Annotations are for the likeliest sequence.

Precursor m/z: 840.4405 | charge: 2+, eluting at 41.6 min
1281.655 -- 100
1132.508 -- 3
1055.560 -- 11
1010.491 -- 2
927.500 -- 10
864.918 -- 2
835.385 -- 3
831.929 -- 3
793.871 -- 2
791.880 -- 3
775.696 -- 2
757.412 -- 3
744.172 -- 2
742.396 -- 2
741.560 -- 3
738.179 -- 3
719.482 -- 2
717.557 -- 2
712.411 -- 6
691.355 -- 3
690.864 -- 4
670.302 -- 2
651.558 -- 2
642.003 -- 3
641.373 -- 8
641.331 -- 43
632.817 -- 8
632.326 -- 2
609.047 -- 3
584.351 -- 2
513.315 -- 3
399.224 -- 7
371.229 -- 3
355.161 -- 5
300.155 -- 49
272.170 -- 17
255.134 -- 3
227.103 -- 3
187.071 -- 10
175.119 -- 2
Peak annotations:
m/z 175.12: y1
m/z 272.17: y2
m/z 513.32: y4
m/z 584.35: y5
m/z 641.37: y6
m/z 712.41: y7
m/z 927.50: y9
m/z 1055.56: y10
m/z 1281.66: y12
m/z 641.33: y12++
m/z 690.86: y13++
m/z 187.07: b2
m/z 300.16: b3
m/z 399.22: b4
m/z 632.33: y12-H2O++
m/z 632.82: y12-NH3++
m/z 371.23: a4
m/z 831.93: parent-NH3++
m/z 227.10: int. PE
m/z 355.16: int. PEQ
What it could be:
1. DALVPEQSQAGALQPR (99%)
PTMs: none
Formula: C71H118N22O25
Monoisotopic mass: 1678.8638 Da
Error: +1.5 ppm
Matched intensity: 85%
Cleavages seen: 11 of 15
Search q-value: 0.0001
Source protein: STEEP1 domain-containing protein (TGME49_269410, S8EY60)
Residues: 200-215
Measured neutral mass: 1678.866 Da
Order not shown by the fragments: D1-A2, P5-E6, S8-Q9, L13-Q14

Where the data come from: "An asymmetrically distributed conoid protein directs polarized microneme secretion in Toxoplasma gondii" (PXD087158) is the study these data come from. The analysed material came from Toxoplasma gondii ME49. Sample details: extract: streptavidin enrichment of biotinylated proteins, in-gel tryptic digest. Enzyme: trypsin.